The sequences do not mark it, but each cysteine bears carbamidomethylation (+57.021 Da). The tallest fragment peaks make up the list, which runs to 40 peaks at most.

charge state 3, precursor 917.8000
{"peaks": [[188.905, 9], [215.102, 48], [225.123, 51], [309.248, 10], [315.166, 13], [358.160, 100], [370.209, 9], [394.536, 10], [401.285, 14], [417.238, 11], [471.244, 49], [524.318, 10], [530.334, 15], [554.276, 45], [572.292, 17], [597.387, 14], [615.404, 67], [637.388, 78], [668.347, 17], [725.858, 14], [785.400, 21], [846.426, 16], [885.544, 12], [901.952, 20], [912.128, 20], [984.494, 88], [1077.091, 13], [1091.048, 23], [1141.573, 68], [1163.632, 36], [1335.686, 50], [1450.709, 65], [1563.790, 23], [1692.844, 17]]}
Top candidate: (ac)-TVDLTNVFQQIDGDYDNLKELLR
ID confidence: firm, 99%
Next best: nothing close
PTMs: acetylation on the N-terminus
Chemical formula: C121H191N31O42
Theoretical neutral mass: 2750.3763 Da
Intensity explained: 61%
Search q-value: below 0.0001
Protein's organism: Caenorhabditis elegans
Residues whose order the peaks leave open: T1-D3, N6-V7, F8-Q9, G13-D14, Y15-D16, N17-K19, L21-R23
Peak annotations: 215.102 (VD internal) | 225.123 (b2-H2O) | 315.166 (TNV internal) | 358.160 (b3) | 370.209 (QQI internal) | 401.285 (y3) | 471.244 (b4) | 530.334 (y4) | 554.276 (b5-H2O) | 572.292 (b5) | 668.347 (y11++) | 725.858 (y12++) | 785.400 (b7) | 846.426 (y14++) | 885.544 (y7) | 901.952 (y15-NH3++) | 912.128 (p-NH3+++) | 1163.632 (y9) | 1335.686 (y11) | 1450.709 (y12) | 1563.790 (y13)

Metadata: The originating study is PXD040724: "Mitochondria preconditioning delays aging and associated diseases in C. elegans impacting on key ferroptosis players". Species sampled: Caenorhabditis elegans. Recorded for this sample: material: whole worms; extract: tryptic digest of worm lysate. The proteins were cleaved with trypsin. The measurements were made on Q Exactive.